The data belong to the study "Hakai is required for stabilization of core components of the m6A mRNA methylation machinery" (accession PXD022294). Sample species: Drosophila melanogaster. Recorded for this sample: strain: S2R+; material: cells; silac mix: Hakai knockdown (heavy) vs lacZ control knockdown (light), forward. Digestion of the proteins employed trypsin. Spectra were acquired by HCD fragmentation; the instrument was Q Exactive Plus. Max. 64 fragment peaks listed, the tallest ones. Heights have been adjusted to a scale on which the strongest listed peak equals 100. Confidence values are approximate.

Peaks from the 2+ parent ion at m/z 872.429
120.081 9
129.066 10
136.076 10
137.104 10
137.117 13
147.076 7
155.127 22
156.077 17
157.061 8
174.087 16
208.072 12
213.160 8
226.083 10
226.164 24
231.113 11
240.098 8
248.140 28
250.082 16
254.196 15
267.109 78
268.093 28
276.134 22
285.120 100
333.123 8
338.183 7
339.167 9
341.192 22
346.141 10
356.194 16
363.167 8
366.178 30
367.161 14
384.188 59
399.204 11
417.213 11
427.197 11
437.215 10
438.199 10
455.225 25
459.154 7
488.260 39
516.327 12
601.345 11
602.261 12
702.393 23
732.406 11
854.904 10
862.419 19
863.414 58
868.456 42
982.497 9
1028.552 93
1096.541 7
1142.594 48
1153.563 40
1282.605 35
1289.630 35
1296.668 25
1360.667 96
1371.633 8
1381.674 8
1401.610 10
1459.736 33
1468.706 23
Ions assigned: 120.081 -> imm F, 136.076 -> imm Y, 137.117 -> y1-H2O, 155.127 -> y1, 248.140 -> a2, 254.196 -> y2, 276.134 -> b2, 346.141 -> b3-NH3, 363.167 -> b3, 516.327 -> y4, 732.406 -> y6, 863.414 -> p-H2O++, 982.497 -> y8, 1096.541 -> y9, 1153.563 -> y10, 1282.605 -> y11, 1381.674 -> y12, 1468.706 -> y13
Proposed peptide: QFSVEGNSYTDYVVK[Label:13C(6)15N(2)], 90%
Calculated monoisotopic mass: 1742.8243 Da